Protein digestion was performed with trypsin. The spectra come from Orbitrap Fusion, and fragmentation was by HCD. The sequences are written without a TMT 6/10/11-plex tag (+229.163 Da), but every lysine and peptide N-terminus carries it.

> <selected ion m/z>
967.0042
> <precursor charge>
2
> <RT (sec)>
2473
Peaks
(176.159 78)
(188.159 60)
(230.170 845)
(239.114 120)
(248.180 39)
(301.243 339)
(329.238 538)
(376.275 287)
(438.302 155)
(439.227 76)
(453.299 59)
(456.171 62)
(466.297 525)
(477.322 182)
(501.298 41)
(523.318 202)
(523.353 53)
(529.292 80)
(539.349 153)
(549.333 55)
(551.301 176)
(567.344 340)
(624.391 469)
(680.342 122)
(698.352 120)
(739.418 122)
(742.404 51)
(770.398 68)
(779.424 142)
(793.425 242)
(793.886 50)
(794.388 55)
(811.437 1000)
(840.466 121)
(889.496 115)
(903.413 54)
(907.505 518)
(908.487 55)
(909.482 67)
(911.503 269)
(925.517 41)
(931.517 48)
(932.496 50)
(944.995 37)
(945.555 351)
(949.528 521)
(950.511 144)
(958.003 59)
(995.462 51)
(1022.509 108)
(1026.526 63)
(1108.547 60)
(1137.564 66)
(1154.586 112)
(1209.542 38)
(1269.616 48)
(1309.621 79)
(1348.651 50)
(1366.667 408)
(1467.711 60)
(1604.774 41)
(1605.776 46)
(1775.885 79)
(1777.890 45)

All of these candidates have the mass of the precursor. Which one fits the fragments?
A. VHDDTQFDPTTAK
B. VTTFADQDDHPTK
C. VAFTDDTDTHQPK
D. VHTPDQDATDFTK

Option D. The number of matched b and y ions is 5 for A, 4 for B, 3 for C and 18 for D.

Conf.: 99%
Fragment ions: 230.170 -> cleaved tag | 239.114 -> internal HT | 301.243 -> a1 | 329.238 -> b1 | 376.275 -> y1 | 438.302 -> a2 | 456.171 -> internal PDQD | 466.297 -> b2 | 477.322 -> y2 | 539.349 -> a3 | 549.333 -> b3-H2O | 567.344 -> b3 | 624.391 -> y3 | 739.418 -> y4 | 779.424 -> b5 | 793.886 -> y12-H2O++ | 794.388 -> y12-H2O++ 13C | 840.466 -> y5 | 911.503 -> y6 | 958.003 -> parent-H2O++ | 1022.509 -> b7 | 1026.526 -> y7 | 1137.564 -> y8-NH3 | 1154.586 -> y8 | 1269.616 -> y9 | 1309.621 -> b10 | 1348.651 -> y10-H2O | 1366.667 -> y10 | 1467.711 -> y11 | 1604.774 -> y12 | 1605.776 -> y12 13C